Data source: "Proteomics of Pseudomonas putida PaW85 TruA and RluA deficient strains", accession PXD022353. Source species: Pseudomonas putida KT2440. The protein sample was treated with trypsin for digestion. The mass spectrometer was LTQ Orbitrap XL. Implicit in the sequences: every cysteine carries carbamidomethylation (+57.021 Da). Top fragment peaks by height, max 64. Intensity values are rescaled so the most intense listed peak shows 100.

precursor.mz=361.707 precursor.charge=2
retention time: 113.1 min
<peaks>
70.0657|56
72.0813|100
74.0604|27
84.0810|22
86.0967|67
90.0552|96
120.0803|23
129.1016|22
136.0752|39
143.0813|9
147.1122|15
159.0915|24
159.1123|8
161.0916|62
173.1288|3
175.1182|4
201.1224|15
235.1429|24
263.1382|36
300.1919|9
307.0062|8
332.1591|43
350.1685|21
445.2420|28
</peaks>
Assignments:
72.0813 → V immonium
90.0552 → y1
86.0967 → L/I immonium
161.0916 → y2
332.1591 → b3-H2O
136.0752 → Y immonium
263.1382 → b2
445.2420 → b4-H2O
235.1429 → a2
350.1685 → b3
201.1224 → int. SI
300.1919 → int. VSI
143.0813 → y2-H2O
173.1288 → int. SI-CO
Proposed sequence: YVSIVAA
Assignment confidence: high, 95%
Calculated monoisotopic mass: 721.4010 Da
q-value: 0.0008
Observed mass: 721.399 Da
Stretches of unproven order: Y1-V2, I4-V5